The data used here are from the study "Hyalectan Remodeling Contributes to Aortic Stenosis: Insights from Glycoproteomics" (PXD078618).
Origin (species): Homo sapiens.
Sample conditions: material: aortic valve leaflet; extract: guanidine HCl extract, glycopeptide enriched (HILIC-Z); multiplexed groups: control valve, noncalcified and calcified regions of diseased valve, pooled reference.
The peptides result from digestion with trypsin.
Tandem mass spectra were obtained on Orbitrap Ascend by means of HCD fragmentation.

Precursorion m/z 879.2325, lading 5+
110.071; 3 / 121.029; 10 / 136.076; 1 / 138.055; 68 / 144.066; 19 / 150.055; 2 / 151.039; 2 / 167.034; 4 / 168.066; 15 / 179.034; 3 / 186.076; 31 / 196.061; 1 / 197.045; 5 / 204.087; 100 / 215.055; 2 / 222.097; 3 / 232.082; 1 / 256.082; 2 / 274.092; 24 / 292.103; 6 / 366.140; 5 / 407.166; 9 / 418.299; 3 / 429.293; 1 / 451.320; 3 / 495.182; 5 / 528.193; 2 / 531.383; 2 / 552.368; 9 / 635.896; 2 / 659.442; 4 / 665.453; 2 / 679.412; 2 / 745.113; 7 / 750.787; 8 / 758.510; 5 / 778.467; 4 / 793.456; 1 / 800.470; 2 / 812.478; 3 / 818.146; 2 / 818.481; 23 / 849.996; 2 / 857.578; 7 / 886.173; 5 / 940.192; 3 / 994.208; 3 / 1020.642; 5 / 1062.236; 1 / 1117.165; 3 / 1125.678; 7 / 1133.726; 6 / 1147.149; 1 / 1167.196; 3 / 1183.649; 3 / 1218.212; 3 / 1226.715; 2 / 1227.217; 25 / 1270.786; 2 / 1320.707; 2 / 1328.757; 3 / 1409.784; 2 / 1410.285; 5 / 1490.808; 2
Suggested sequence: [+304.2071]-LLQVVYLHSNN[+2141.7880]ITK[+304.2071]
Estimated confidence: probable, 90%
Other candidates: nothing close
Chemical formula: C174[13C]14H309N29[15N]4O84
Error: -0.3 ppm
Explained intensity: 83%
Backbone bonds with an ion: 12 of 13
From protein: Biglycan (BGN, P21810)
Taxon: Homo sapiens
Peak assignments:
451.320 → y1
552.368 → y2
665.453 → y3
418.299 → b1
531.383 → b2
659.442 → b3
758.510 → b4
857.578 → b5
1020.642 → b6
1133.726 → b7
1270.786 → b8
635.896 → b8²⁺
679.412 → b9²⁺
793.456 → b11²⁺
849.996 → b12²⁺
138.055 → oxonium HexNAc fragment
144.066 → oxonium HexNAc fragment
168.066 → oxonium HexNAc-2H2O
186.076 → oxonium HexNAc-H2O
204.087 → oxonium HexNAc
274.092 → oxonium NeuAc-H2O
292.103 → oxonium NeuAc
366.140 → oxonium HexHexNAc
528.193 → oxonium Hex2HexNAc
750.787 → Y0³⁺
818.481 → Y1³⁺
886.173 → Y2³⁺
940.192 → Y3³⁺
994.208 → Y4³⁺
1125.678 → Y0²⁺
1227.217 → Y1²⁺
1328.757 → Y2²⁺
1409.784 → Y3²⁺
1490.808 → Y4²⁺
110.071 → imm(H)
136.076 → imm(Y)
1410.285 → Y3²⁺ isotope